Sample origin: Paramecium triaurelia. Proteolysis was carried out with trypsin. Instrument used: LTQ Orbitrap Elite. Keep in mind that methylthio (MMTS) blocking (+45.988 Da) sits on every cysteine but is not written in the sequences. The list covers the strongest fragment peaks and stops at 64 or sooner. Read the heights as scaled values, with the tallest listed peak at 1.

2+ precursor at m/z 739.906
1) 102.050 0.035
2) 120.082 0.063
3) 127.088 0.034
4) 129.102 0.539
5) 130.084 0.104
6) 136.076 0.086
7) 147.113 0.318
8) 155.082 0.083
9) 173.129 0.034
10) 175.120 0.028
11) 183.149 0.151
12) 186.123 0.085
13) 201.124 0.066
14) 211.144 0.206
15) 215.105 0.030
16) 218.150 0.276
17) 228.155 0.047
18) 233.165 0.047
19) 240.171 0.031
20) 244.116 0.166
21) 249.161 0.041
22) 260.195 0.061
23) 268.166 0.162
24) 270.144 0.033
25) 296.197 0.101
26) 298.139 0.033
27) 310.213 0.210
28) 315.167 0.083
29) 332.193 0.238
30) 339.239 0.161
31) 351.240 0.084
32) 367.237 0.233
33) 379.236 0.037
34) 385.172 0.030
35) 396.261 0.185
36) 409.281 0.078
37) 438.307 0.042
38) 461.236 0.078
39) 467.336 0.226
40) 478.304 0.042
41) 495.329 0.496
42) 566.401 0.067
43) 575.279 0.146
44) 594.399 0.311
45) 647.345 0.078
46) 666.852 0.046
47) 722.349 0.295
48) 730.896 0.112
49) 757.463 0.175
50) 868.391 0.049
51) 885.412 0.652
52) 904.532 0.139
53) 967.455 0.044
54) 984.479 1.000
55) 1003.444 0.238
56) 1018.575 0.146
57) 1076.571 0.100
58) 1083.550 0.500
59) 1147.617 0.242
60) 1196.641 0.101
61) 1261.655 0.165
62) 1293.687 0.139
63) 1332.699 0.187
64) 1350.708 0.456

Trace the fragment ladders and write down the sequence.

Precursor m/z 739.906, charge 2+, neutral mass 1477.797 Da.

We read the y series from the C-terminus, starting from water plus a proton (19.018):
y1 147.113: +128.095 = K
y2 218.150: +71.037 = A
y3 332.193: +114.043 = N
y4 461.236: +129.043 = E
y5 575.279: +114.043 = N
y6 722.349: +147.070 = F
y7 885.412: +163.063 = Y
y8 984.479: +99.067 = V
y9 1083.550: +99.071 = V
y10 1196.641: +113.091 = L/I
y11 1293.687: +97.046 = P
y12 1350.708: +57.021 = G
End of the y ladder to MH+: 128.10 = K

b series, N-terminal residue first, counted from a proton (1.007):
b2 186.123: +185.116 = a gap that could be G + K
b4 396.261: +210.138 = a gap that could be L/I + P
b5 495.329: +99.068 = V
b6 594.399: +99.070 = V
b7 757.463: +163.064 = Y
b8 904.532: +147.069 = F
b9 1018.575: +114.043 = N
b10 1147.617: +129.042 = E
b11 1261.655: +114.038 = N
b12 1332.699: +71.044 = A
Step from the last b ion to MH+ less water: 128.10 = K

KGPLVVYFNENAK, calculated mass 1477.793 Da, is the peptide that was matched. Note that the steps do not separate L from I.

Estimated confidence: 99%
Ions assigned: [(120.08, "immonium F"), (127.09, "internal GP-CO"), (129.10, "y1-H2O"), (130.08, "y1-NH3"), (136.08, "immonium Y"), (147.11, "y1"), (155.08, "internal GP"), (183.15, "internal PL-CO"), (186.12, "b2"), (201.12, "y2-NH3"), (211.14, "internal PL"), (218.15, "y2"), (268.17, "internal GPL"), (310.21, "internal PLV"), (315.17, "y3-NH3"), (332.19, "y3"), (367.24, "internal GPLV"), (379.24, "b7²⁺"), (396.26, "b4"), (409.28, "internal PLVV"), (461.24, "y4"), (467.34, "a5"), (478.30, "b5-NH3"), (495.33, "b5"), (566.40, "a6"), (575.28, "y5"), (594.40, "b6"), (647.35, "y11²⁺"), (666.85, "b12²⁺"), (722.35, "y6"), (730.90, "precursor-H2O²⁺"), (757.46, "b7"), (868.39, "y7-NH3"), (885.41, "y7"), (904.53, "b8"), (967.46, "y8-NH3"), (984.48, "y8"), (1018.58, "b9"), (1083.55, "y9"), (1147.62, "b10"), (1196.64, "y10"), (1261.66, "b11"), (1293.69, "y11"), (1332.70, "b12"), (1350.71, "y12")]